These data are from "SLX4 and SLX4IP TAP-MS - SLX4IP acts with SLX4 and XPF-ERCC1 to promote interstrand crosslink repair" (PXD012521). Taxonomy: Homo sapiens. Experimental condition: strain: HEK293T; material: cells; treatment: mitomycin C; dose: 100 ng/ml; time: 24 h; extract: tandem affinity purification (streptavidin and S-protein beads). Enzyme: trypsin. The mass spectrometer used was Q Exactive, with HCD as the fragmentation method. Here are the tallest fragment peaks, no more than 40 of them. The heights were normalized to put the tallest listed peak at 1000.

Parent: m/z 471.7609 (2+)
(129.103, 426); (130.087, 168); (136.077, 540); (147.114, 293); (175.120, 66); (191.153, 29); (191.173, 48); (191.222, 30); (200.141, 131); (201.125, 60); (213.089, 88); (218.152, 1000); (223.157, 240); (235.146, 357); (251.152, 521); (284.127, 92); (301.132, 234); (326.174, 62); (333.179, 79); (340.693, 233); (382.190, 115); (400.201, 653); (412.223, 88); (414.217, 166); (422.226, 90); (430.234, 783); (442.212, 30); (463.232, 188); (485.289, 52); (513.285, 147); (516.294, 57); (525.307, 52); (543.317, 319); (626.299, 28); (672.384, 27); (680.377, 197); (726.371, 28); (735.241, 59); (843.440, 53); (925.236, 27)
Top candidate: VYHLPDAK
Posterior probability: 99%
Runners-up: none close
Modifications: none; Chemical formula: C44H67N11O12; Calculated mass: 941.4971 Da; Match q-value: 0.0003; Neutral mass: 941.507 Da
Ion assignments: 147.114 = y1, 218.152 = y2, 333.179 = y3, 430.234 = y4, 543.317 = y5, 680.377 = y6, 340.693 = y6++, 843.440 = y7, 422.226 = y7++, 400.201 = b3, 513.285 = b4, 129.103 = y1-H2O, 130.087 = y1-NH3, 200.141 = y2-H2O, 201.125 = y2-NH3, 412.223 = y4-H2O, 525.307 = y5-H2O, 382.190 = b3-H2O, 235.146 = a2, 485.289 = a4, 213.089 = int. PD, 223.157 = int. HL-CO, 251.152 = int. HL, 284.127 = int. PDA, 301.132 = int. YH, 326.174 = int. LPD, 414.217 = int. YHL, 463.232 = int. HLPD, 136.077 = Y immonium